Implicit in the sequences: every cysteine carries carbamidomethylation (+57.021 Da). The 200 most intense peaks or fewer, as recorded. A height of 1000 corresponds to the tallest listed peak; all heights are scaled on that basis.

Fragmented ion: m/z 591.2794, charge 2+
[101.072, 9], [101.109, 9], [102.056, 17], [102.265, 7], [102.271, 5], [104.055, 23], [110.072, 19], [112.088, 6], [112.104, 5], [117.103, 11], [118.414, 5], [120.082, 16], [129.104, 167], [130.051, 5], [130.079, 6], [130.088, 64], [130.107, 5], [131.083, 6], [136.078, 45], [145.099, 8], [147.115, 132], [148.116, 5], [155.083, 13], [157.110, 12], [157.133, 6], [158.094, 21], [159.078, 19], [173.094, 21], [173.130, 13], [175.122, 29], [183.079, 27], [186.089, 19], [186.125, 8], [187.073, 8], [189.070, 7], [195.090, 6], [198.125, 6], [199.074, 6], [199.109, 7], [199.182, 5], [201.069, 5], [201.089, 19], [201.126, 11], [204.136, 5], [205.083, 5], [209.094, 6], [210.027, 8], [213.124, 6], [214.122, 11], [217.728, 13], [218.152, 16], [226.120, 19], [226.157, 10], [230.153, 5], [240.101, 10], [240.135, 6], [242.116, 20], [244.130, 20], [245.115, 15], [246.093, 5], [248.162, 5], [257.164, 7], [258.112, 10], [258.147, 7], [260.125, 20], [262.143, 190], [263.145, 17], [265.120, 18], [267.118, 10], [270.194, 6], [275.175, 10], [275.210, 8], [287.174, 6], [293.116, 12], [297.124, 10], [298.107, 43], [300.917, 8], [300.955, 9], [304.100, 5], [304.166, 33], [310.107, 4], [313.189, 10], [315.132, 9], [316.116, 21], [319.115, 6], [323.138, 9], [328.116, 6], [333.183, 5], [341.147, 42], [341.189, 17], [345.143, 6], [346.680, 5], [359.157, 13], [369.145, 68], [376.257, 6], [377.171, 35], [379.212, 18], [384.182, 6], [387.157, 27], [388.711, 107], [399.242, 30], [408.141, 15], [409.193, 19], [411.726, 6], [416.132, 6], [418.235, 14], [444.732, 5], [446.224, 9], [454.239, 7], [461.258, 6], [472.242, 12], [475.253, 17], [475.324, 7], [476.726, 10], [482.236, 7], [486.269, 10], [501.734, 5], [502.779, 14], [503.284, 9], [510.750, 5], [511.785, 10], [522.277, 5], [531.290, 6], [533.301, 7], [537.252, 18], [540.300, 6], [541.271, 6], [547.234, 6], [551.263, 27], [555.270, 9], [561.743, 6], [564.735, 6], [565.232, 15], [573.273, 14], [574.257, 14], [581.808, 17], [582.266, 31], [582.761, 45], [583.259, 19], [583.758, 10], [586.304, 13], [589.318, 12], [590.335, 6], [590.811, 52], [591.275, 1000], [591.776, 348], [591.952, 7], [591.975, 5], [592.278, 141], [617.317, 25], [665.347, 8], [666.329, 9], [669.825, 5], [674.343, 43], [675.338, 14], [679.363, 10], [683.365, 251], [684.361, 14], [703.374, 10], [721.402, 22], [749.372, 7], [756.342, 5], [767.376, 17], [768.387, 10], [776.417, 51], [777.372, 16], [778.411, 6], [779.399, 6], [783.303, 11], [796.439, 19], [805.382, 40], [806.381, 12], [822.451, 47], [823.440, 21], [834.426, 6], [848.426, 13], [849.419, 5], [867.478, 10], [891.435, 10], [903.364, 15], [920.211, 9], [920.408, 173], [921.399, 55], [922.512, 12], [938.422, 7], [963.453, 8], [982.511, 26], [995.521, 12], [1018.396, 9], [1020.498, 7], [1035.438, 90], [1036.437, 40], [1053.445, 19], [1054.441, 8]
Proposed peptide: RIESMGMDDK (very high)
Source protein: Transcription termination/antitermination protein NusG (nusG, A0A1D2L4X2); Position in protein: 25-34; Organism: Brochothrix thermosphacta; Order not fixed by the main ion series: R1-I2
Ions assigned: 101.109 imm(K), 102.056 imm(E), 104.055 imm(M), 112.088 imm(R-NH3), 129.104 y_1-H2O, 130.088 y_1-NH3, 147.115 y_1, 148.116 y_1 iso1, 244.130 y_2-H2O, 245.115 y_2-NH3, 262.143 y_2, 263.145 y_2 iso1, 270.194 b_2, 304.100 int. GMD, 359.157 y_3-H2O, 377.171 y_3, 399.242 b_3, 486.269 b_4, 565.232 y_5, 582.266 precursor-H2O^2, 582.761 precursor-NH3^2, 583.259 precursor-NH3^2 iso1, 583.758 precursor-NH3^2 iso2, 589.318 a_5, 591.275 precursor^2, 591.776 precursor^2 iso1, 592.278 precursor^2 iso2, 617.317 b_5, 674.343 b_6, 783.303 y_7, 805.382 b_7, 806.381 b_7 iso1, 920.408 b_8, 1035.438 b_9, 1036.437 b_9 iso1

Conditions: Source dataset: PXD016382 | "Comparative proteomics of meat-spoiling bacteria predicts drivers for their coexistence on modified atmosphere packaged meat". Experimental condition: material: bacterial cells; medium: meat simulation medium; time: exponential growth phase. Protease: trypsin. Measured on Q Exactive HF-X (HCD).